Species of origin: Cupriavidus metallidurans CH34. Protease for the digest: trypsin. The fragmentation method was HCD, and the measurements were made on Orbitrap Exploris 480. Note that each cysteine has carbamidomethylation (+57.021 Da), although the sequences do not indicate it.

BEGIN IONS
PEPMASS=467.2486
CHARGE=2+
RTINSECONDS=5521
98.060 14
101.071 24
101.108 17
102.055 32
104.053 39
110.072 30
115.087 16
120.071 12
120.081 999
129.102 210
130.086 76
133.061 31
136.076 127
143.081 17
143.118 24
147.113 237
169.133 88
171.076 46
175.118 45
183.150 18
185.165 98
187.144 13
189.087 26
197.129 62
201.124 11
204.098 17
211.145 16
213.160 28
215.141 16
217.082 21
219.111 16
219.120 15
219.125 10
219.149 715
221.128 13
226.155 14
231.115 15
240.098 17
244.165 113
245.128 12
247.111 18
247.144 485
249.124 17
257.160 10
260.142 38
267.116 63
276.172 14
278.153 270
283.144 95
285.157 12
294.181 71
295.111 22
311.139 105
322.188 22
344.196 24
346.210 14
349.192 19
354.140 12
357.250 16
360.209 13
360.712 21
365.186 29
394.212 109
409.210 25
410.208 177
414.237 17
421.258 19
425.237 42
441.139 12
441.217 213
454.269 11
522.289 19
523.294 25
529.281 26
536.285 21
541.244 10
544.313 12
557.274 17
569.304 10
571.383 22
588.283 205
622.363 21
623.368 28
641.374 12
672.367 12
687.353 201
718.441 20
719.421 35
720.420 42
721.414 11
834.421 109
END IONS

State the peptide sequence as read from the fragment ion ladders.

Precursor record: m/z 467.2486 | charge 2+ | neutral mass 932.483 Da.

In the y series, reading runs from the C-terminus and begins at water plus a proton (19.018):
y1 147.113: +128.095 = K
y2 278.153: +131.040 = M
y3 441.217: +163.064 = Y
y4 588.283: +147.066 = F
y5 687.353: +99.070 = V
y6 834.421: +147.068 = F
What remains between the final y ion and the whole peptide (MH+)? 99.07 = V

b-ion ladder, read starting at the N-terminus, from a single proton (1.007):
b2 247.144: +246.137 = possibly F + V
b3 346.210: +99.066 = V

Assigned peptide VFVFYMK, theoretical mass 932.483 Da.

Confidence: 0.99
What each peak is:
  147.113 y1 +K
  278.153 y2 +M
  441.217 y3 +Y
  588.283 y4 +F
  687.353 y5 +V
  834.421 y6 +F
  247.144 b2 +VF
  346.210 b3 +V
  129.102 y1-H2O
  130.086 y1-NH3
  260.142 y2-H2O
  219.149 a2
  267.116 internal-YM-CO
  283.144 internal-FY-CO
  295.111 internal-YM
  311.139 internal-FY
  394.212 internal-FVF
  410.208 internal-VFY
  541.244 internal-VFYM
  557.274 internal-FVFY
  101.108 immonium K
  104.053 immonium M
  120.081 immonium F
  136.076 immonium Y